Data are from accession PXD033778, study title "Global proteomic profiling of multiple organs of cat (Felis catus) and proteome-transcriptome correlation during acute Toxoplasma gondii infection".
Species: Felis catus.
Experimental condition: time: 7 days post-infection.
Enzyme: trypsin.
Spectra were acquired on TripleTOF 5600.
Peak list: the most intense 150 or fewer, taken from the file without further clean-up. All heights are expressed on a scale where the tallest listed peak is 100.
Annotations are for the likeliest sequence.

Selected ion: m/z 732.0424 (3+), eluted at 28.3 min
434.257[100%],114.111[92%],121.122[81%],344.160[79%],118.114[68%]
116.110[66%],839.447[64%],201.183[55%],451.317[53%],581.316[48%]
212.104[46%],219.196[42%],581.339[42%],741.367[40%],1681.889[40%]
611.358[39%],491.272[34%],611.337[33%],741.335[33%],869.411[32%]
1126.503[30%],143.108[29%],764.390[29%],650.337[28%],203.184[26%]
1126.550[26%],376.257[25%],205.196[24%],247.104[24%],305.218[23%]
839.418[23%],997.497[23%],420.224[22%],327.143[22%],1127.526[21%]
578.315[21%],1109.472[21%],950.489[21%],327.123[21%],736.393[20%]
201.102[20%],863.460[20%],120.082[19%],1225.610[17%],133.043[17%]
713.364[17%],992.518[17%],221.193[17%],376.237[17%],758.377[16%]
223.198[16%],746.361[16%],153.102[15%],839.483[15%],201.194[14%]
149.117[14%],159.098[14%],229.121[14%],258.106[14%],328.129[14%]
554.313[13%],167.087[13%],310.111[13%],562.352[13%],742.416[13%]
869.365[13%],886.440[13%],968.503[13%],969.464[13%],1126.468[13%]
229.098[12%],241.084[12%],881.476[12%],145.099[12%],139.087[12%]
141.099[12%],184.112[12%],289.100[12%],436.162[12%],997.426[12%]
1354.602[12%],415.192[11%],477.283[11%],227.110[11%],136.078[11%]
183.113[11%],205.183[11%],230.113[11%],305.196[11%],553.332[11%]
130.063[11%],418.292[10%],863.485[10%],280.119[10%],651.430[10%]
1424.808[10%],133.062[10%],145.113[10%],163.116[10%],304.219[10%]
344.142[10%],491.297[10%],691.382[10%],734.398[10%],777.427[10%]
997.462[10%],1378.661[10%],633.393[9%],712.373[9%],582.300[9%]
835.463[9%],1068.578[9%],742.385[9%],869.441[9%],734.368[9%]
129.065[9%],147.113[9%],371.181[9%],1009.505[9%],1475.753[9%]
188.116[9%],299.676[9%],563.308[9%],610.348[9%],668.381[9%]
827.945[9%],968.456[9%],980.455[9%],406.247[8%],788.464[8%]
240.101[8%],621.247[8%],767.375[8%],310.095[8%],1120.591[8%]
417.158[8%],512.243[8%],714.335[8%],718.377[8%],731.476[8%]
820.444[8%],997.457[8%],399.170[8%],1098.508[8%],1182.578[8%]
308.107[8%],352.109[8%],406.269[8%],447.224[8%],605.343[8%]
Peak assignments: reporter = 114.11, reporter = 116.11, reporter = 118.11, reporter = 121.12, y1 = 133.06, y2 = 247.10, y3 = 344.16, b1 = 376.26, y4 = 415.19, b2 = 491.27, y5 = 512.24, b3 = 578.32, a4 = 736.39, b4 = 764.39, b8^2+ = 777.43, a5 = 835.46, b5 = 863.46, b10-H2O^2+ = 881.48, b6 = 992.52, b7 = 1424.81
Best hit: [iTRAQ8plex]-ADSWVEK[iTRAQ8plex]EEPAPNN (0.90)
Mods: an iTRAQ 8-plex tag on the N-terminus and an iTRAQ 8-plex tag on K7
Formula: C82[13C]14H148N24[15N]2O32
Theoretical neutral mass: 2193.1163 Da
Precursor error: -5.0 ppm
Intensity explained: 23%
Cleavages seen: 13 of 13
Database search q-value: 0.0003
Protein: DBC1/CARP1 catalytically inactive NUDIX hydrolase domain-containing protein (CCAR2, A0ABI8A8M2)
Protein positions: 905-918
Neutral mass: 2193.105 Da